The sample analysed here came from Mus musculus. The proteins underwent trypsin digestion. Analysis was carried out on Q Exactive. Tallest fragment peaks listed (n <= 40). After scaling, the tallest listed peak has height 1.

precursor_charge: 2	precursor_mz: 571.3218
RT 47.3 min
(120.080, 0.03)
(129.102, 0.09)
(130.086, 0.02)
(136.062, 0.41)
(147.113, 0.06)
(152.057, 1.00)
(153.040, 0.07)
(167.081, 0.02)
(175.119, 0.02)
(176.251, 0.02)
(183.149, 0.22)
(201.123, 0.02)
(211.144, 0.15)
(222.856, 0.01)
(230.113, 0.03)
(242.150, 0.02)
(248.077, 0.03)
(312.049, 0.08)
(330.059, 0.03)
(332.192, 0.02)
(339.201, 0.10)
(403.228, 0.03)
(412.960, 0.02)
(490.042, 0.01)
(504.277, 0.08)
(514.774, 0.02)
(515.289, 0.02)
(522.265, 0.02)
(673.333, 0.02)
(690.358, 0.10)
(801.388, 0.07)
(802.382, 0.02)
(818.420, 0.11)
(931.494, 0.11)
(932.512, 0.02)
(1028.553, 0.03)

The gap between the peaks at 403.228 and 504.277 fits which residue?
Measured gap 101.049 versus residue mass 101.048: a match to threonine (T).

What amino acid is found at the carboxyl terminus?
Lysine, K.

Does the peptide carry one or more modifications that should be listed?
No, none to report.

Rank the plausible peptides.
LPLQWTAGQK (99%)

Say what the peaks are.
183.15 (a2), 211.14 (b2), 931.49 (y8), 818.42 (y7), 690.36 (y6), 339.20 (int(PLQ)), 129.10 (y1-H2O), 504.28 (y5), 801.39 (y7-NH3), 147.11 (y1), 1028.55 (y9), 230.11 (int(TAG)), 403.23 (y4), 514.77 (y9++), 332.19 (y3), 673.33 (y6-NH3), 130.09 (y1-NH3)

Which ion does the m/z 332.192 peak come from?
m/z 332.192 is assigned as y3, that is, the last 3 residues (GQK), charge 1+.

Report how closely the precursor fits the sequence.
We calculate m/z 571.3218, so the error is -0.1 ppm.